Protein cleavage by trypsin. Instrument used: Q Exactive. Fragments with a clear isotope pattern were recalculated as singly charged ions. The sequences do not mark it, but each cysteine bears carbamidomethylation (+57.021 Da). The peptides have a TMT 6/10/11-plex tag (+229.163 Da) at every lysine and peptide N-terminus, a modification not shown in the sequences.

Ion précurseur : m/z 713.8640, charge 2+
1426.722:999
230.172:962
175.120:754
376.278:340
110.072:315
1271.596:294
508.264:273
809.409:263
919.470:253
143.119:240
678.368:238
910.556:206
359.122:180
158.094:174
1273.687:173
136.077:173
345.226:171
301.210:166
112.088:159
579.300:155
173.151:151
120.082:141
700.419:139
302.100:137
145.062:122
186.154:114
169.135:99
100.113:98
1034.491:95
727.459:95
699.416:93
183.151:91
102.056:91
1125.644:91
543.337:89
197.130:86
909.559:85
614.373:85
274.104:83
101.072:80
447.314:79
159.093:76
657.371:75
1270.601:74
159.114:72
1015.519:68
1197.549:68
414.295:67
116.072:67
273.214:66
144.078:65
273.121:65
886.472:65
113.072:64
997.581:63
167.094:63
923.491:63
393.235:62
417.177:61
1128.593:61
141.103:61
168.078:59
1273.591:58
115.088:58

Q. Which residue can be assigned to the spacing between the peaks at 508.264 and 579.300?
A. The interval measures 71.036 and matches alanine (A), residue mass 71.037.

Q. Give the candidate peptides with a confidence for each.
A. YDAVMIASGDR [firm]

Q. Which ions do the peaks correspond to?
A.
- 175.120: y1+
- 919.470: y9+
- 1034.491: y10+
- 393.235: b1+
- 508.264: b2+
- 579.300: b3+
- 678.368: b4+
- 809.409: b5+
- 158.094: y1-NH3+
- 273.121: y2-NH3+
- 417.177: y4-NH3+
- 1426.722: precursor+
- 112.088: imm(R-NH3)
- 136.077: imm(Y)
- 230.172: whole tag